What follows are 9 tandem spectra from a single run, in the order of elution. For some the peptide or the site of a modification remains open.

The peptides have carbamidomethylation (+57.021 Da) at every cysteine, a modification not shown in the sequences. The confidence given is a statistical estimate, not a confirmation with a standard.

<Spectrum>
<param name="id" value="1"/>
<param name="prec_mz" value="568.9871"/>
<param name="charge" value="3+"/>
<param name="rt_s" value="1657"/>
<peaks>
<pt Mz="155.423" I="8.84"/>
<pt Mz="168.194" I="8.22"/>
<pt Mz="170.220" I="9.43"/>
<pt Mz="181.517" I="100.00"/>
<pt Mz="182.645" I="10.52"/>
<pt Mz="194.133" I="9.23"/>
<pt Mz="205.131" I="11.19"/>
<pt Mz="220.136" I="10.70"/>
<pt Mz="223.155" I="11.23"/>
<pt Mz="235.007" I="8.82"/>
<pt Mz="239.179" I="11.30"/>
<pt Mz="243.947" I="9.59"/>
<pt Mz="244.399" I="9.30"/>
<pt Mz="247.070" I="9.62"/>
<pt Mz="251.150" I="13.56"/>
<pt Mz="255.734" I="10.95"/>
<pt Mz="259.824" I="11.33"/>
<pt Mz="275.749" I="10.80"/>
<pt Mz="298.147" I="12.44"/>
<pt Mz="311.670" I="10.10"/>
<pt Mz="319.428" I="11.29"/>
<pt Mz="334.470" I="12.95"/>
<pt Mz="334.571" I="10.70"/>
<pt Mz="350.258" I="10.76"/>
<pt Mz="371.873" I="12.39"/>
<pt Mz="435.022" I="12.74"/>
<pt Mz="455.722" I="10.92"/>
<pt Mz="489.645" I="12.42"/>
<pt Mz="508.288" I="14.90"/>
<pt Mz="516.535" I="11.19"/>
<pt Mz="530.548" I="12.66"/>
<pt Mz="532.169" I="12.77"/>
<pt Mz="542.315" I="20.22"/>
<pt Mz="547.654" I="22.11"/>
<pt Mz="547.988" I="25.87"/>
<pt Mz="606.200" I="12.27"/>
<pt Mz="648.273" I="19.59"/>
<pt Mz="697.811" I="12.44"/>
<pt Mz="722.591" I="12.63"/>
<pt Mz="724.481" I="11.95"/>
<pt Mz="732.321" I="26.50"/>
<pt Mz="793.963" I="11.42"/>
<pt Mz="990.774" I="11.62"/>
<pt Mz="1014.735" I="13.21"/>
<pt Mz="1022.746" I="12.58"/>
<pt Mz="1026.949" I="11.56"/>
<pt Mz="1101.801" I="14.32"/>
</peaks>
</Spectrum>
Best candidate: HLEKNPPQVGM(+15.99)LVVK, probability 60%
Ions assigned: y10^2 542.315, b2 251.150, b4 508.288, b5^2 311.670, a2 223.155, p-CH4SO^3 547.654, p-CH4SO^3 13C 547.988

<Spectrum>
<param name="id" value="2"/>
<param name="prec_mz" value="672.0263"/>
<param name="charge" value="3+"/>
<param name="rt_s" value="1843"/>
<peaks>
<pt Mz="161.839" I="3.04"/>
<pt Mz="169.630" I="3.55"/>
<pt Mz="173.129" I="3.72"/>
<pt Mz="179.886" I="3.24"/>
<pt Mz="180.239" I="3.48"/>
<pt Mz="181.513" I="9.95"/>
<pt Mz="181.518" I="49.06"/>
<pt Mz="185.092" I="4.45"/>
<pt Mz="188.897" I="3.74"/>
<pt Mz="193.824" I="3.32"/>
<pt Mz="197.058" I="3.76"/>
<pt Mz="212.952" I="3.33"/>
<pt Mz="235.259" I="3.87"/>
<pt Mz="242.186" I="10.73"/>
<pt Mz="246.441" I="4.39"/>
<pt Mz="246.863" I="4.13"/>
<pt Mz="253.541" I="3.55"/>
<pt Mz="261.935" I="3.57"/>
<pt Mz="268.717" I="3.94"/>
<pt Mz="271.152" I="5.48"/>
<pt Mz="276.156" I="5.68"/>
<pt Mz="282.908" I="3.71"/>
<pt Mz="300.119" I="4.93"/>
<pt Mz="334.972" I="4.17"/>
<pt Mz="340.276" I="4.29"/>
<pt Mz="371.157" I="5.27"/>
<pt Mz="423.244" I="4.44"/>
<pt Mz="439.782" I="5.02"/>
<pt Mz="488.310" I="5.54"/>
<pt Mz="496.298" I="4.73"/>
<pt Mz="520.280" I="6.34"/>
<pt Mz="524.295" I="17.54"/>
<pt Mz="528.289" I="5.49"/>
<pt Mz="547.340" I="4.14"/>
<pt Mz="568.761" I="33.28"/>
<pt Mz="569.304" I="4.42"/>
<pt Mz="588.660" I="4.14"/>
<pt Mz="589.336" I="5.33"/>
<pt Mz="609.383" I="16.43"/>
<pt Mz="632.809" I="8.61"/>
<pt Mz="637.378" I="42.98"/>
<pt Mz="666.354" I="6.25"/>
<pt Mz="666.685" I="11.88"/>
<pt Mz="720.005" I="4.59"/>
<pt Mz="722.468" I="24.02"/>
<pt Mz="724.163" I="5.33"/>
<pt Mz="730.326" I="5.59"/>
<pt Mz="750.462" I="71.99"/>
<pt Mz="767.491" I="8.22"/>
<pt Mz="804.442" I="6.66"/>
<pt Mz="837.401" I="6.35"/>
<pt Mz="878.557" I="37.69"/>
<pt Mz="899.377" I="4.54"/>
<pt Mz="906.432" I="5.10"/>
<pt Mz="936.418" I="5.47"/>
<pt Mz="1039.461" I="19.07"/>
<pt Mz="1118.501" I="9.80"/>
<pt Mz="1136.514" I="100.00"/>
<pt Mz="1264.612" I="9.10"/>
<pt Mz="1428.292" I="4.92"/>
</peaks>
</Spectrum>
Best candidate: NRGPVILKPSDTSELMEK, probability 99%
Ions assigned: y2 276.156, y4 520.280, y7 837.401, y9 1039.461, y10 1136.514, y10^2 568.761, y11 1264.612, y11^2 632.809, b2 271.152, b5 524.295, b6 637.378, b7 750.462, b8 878.557, b8^2 439.782, b9^2 488.310, b11^2 589.336, b15^2 804.442, y10-H2O 1118.501, a5 496.298, a6 609.383, a7 722.468, p-NH3^3 666.354, int(PS) 185.092, int(LK) 242.186, int(PSD) 300.119, p-NH3^3 13C 666.685

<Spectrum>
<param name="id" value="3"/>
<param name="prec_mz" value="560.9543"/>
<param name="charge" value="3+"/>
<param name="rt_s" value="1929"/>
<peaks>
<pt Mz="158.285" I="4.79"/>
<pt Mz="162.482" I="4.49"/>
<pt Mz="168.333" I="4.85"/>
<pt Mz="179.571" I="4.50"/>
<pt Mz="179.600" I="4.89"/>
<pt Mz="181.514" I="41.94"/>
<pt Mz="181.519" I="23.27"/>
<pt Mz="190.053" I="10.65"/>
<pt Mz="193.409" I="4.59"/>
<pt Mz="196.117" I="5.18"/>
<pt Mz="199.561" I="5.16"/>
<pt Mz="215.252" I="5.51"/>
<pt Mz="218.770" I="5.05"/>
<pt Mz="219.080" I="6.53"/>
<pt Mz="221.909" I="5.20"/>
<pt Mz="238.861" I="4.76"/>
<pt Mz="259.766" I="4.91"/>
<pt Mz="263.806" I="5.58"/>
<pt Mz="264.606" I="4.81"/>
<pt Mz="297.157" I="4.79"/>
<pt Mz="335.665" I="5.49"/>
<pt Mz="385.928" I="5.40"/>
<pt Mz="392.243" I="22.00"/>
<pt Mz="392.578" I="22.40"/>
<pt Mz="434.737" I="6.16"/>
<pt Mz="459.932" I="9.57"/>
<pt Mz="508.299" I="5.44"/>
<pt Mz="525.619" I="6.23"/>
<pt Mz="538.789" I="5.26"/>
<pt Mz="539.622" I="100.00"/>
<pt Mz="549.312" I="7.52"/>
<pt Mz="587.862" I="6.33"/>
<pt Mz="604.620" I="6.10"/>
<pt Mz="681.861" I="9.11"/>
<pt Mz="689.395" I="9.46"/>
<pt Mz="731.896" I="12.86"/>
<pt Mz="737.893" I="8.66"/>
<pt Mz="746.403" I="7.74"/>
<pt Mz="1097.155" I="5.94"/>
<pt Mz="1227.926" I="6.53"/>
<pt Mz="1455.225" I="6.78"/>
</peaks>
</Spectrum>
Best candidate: (+42.01)-M(+15.99)DSDLRPSPVPRPR, probability 60%
Ions assigned: y10^2 587.862, y13^2 746.403, b1 190.053, y4-NH3 508.299, y13-NH3^2 737.893, p-CH4SO^3 539.622

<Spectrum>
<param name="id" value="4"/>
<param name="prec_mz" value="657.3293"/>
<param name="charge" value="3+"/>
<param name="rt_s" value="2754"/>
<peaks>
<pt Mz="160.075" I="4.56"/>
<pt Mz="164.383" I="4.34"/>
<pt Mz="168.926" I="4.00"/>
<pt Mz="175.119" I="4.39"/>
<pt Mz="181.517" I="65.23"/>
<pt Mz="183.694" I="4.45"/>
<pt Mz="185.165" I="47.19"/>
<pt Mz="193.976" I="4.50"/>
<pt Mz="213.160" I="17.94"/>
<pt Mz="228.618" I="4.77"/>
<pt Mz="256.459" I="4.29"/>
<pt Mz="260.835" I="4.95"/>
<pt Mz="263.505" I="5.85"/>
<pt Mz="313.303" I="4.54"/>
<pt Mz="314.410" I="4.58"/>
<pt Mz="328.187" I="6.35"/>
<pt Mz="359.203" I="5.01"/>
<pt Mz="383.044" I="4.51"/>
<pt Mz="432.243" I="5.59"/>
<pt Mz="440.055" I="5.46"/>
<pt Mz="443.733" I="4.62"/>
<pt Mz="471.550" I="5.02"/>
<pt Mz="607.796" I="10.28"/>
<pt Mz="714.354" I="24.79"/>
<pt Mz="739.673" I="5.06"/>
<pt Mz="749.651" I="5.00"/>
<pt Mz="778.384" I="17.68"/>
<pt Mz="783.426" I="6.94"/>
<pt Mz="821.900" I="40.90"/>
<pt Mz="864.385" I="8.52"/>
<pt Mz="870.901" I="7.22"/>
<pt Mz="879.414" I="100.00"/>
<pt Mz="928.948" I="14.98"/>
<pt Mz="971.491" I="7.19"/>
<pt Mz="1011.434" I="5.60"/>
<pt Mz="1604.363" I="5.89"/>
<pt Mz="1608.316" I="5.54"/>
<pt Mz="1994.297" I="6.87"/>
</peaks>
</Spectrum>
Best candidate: LVDSQGRPPGVMGMWPSR, probability 99%
Ions assigned: y1 175.119, y3 359.203, y7 864.385, y11^2 607.796, y13^2 714.354, y14^2 778.384, y15^2 821.900, y16^2 879.414, y17^2 928.948, b2 213.160, b3 328.187, y16-NH3^2 870.901, a2 185.165

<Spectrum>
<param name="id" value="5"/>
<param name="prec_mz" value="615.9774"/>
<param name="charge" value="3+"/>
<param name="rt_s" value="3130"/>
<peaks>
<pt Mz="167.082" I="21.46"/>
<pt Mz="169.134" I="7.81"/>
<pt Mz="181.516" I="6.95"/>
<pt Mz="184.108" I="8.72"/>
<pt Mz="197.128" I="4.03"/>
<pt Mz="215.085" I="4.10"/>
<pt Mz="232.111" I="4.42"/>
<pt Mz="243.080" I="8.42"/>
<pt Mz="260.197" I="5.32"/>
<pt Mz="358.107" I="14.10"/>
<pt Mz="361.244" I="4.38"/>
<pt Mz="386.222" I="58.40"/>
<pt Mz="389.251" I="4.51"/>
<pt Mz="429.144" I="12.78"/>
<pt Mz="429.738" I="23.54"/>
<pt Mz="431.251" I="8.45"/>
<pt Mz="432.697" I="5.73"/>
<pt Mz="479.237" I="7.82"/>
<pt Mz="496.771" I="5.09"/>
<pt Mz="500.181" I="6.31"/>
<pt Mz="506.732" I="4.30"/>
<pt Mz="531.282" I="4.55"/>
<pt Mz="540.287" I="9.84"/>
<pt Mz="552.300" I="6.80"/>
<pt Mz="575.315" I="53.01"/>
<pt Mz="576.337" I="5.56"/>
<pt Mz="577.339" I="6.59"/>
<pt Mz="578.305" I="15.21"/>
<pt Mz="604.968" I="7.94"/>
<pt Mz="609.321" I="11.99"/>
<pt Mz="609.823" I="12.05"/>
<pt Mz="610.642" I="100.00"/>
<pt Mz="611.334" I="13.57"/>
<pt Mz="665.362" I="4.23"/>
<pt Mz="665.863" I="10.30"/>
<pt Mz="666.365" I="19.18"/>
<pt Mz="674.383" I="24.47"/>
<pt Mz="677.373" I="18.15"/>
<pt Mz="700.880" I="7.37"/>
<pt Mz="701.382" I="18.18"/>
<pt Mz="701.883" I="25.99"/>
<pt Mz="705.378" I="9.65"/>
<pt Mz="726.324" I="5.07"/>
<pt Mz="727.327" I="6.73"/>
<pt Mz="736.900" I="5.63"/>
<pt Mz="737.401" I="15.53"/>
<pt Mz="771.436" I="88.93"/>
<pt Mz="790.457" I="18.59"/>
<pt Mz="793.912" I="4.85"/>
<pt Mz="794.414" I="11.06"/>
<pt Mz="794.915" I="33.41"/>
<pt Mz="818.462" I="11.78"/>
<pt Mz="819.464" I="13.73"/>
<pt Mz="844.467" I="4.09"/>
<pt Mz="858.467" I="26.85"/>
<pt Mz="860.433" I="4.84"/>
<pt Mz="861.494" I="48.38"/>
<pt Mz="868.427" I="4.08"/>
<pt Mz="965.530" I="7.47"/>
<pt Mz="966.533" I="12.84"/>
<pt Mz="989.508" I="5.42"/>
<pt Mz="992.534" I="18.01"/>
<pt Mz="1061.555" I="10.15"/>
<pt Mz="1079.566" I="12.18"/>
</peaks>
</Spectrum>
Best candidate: QMDAAINHFIESGATLK, probability 90%
Ions assigned: y2 260.197, y3 361.244, y6 576.337, y7 705.378, y8 818.462, y9 965.530, y12^2 665.362, y13^2 700.880, y15^2 793.912, b2-NH3 243.080, b3-NH3 358.107, b4-NH3 429.144, b5-NH3 500.181, b7-H2O 726.324, a2 232.111

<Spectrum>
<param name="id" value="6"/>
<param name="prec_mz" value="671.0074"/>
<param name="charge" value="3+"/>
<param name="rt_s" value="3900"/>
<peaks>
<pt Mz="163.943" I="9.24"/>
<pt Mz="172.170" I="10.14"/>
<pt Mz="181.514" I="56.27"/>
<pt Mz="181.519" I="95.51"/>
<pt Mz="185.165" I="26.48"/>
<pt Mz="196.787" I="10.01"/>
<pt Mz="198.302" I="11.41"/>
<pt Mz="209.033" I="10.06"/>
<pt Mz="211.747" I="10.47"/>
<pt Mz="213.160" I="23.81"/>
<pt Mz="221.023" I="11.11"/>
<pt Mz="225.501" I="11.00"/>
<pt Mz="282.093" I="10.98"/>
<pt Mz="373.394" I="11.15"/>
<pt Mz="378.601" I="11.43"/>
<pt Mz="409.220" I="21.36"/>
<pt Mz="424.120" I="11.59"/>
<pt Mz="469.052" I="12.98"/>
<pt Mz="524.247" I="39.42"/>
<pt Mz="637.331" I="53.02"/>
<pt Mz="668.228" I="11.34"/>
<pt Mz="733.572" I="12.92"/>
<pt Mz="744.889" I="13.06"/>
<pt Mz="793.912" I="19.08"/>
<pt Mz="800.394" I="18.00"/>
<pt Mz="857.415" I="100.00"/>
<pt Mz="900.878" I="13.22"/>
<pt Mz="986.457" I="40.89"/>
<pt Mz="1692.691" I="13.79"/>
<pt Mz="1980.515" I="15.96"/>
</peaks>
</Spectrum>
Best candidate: LVNTLELNQEGYIDFSR, probability 90%
Ions assigned: y3 409.220, y4 524.247, y5 637.331, y6 800.394, y7 857.415, y8 986.457, b2 213.160, a2 185.165

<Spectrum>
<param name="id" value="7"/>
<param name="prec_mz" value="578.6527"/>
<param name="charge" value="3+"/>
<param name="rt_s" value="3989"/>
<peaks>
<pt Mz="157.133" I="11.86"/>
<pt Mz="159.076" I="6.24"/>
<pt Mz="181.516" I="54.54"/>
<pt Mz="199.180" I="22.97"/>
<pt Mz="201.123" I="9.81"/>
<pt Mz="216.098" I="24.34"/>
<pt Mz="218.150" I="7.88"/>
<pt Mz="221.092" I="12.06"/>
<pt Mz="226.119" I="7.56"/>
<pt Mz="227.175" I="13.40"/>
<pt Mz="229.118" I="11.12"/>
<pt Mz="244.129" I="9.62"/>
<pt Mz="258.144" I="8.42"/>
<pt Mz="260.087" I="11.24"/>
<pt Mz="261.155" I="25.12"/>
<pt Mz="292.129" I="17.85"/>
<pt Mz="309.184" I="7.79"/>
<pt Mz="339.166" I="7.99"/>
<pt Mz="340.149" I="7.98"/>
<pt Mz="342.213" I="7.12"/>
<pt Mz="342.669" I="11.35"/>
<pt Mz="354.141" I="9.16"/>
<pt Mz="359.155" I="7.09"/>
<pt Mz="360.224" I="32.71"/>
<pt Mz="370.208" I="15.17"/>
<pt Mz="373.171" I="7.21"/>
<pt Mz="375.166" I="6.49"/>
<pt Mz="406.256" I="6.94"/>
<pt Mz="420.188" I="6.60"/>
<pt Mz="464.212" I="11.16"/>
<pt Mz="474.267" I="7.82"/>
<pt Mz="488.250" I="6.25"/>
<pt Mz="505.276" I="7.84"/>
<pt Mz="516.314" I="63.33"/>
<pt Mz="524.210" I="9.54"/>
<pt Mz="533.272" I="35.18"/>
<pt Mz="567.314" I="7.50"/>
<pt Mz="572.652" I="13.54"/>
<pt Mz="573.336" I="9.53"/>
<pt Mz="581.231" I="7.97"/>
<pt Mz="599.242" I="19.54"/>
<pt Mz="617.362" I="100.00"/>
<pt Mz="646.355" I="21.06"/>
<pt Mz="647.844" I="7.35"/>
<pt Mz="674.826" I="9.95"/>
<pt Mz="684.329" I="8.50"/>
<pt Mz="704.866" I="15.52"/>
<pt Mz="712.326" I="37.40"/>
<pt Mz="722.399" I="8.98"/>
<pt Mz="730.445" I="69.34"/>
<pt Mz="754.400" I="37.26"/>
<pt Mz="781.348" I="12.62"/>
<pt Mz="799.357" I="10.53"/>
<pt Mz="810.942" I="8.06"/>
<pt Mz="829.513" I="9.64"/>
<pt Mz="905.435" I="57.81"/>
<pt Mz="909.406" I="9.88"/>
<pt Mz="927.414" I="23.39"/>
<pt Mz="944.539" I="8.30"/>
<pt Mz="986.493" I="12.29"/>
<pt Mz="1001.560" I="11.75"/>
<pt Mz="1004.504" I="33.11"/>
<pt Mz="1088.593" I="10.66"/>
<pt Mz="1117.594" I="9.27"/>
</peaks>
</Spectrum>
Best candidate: YGAAGLLSGDVLTGVVNK, probability 99%
Ions assigned: y2 261.155, y3 360.224, y5 516.314, y6 617.362, y6^2 309.184, y7 730.445, y8 829.513, y9 944.539, y10 1001.560, y11 1088.593, b2 221.092, b3 292.129, b5 420.188, b6 533.272, b7 646.355, b10 905.435, b11 1004.504, b12 1117.594, y2-NH3 244.129, y3-H2O 342.213, y8-H2O^2 406.256, b11-H2O 986.493, a6 505.276, p-H2O^3 572.652, int(TG) 159.076, int(LL-CO) 199.180, int(LS) 201.123, int(LL) 227.175, int(LSG) 258.144, int(SGD) 260.087, int(SGDV) 359.155, int(GVVN) 370.208, int(LSGD) 373.171

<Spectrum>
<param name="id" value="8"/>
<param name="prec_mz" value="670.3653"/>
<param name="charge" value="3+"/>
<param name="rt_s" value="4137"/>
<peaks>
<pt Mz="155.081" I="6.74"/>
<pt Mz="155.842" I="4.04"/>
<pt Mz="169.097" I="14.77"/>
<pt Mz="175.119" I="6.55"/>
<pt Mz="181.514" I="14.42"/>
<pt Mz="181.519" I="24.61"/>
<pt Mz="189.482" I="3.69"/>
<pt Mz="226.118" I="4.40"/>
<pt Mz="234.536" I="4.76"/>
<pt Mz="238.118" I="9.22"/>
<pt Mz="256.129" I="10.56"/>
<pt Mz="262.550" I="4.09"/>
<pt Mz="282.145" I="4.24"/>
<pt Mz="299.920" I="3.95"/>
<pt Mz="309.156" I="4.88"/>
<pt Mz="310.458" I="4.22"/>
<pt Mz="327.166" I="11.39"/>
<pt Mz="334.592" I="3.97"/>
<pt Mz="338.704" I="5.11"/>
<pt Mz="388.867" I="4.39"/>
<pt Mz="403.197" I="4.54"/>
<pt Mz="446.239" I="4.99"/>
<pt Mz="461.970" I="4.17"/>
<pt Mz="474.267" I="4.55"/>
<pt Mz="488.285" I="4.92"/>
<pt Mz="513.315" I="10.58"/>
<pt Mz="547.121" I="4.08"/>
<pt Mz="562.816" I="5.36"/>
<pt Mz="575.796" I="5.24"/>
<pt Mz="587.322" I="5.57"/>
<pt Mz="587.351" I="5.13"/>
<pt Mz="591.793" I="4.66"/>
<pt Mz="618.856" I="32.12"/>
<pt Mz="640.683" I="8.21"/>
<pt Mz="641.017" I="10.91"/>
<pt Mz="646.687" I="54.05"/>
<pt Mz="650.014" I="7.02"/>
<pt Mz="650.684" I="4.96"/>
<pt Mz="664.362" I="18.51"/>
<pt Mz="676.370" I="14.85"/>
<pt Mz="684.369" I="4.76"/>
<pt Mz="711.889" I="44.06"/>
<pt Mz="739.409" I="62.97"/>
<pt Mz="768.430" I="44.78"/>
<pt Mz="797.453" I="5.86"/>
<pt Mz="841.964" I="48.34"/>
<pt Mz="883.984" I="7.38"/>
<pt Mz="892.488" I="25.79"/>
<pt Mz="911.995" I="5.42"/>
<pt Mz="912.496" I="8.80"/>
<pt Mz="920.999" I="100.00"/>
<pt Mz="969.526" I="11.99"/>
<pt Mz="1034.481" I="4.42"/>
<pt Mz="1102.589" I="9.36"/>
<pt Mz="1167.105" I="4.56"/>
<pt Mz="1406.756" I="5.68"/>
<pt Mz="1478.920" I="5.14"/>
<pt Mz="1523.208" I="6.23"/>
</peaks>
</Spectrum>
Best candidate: APGTFIADLIRDPEGPIAR, probability 99%
Ions assigned: y1 175.119, y5 513.315, y7 739.409, y11^2 618.856, y12^2 676.370, y13^2 711.889, y14^2 768.430, y15^2 841.964, y16^2 892.488, y17^2 920.999, y18^2 969.526, y18^3 646.687, b2 169.097, b3 226.118, b4 327.166, b6 587.322, b13^2 684.369, y17-H2O^2 911.995, b4-H2O 309.156, p-H2O^3 664.362, int(PG) 155.081, int(PGT-H2O) 238.118, int(PGT) 256.129, int(PGTF) 403.197, y17-H2O^2 13C 912.496

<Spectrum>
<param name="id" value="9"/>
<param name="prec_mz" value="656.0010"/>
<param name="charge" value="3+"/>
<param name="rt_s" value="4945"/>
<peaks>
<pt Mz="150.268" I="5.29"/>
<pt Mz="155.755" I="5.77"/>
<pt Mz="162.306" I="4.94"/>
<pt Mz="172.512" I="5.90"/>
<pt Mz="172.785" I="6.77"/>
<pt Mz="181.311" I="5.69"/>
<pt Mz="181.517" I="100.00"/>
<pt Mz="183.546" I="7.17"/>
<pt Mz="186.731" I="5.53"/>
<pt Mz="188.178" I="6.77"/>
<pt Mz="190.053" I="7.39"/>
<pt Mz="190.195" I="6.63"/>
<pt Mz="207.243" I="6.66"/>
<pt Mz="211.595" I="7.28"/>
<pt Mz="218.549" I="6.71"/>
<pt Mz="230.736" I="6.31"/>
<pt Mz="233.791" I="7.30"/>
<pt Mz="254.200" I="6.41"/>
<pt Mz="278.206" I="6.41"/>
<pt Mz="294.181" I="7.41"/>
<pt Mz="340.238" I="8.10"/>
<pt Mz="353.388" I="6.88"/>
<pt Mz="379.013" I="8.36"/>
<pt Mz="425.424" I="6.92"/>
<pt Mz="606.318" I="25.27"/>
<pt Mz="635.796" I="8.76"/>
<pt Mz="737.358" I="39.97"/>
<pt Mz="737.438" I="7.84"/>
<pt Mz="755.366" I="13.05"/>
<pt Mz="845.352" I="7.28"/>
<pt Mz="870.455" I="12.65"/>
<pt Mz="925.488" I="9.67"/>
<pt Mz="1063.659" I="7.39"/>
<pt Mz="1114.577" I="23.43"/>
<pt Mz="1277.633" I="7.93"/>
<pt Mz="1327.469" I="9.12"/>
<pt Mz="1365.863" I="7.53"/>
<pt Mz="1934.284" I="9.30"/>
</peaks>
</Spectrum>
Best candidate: APGTGNGISPPFAFNLMFK, probability 60%
Ions assigned: y2 294.181, y7 870.455, y9 1114.577, y10^2 606.318, b9 755.366, b9-H2O 737.358

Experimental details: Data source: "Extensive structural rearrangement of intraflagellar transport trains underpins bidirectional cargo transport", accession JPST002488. The sample derives from Chlamydomonas reinhardtii. The study determines the structure of retrograde intraflagellar transport trains in Chlamydomonas cilia using cryo-electron tomography and in situ cross-linking mass spectrometry. Cilia from a temperature-sensitive dynein-2 mutant, shifted to the restrictive temperature to enrich retrograde trains, were cross-linked with DSSO during deciliation. Size-exclusion fractions of the digest were analysed by LC-MS in two independent preparations. Sample conditions: strain: CC-4422 (dhc1b-3, mt+); genotype: dhc1b-3 temperature-sensitive dynein-2 heavy chain mutant; material: cilia; treatment: 34 °C for 10 hours, in situ DSSO cross-linking; medium: Tris-acetate-phosphate (TAP); extract: DSSO cross-linked peptides, size exclusion chromatography fraction; fraction: SEC C4. Cleaved with trypsin. MS/MS acquired on Orbitrap Eclipse.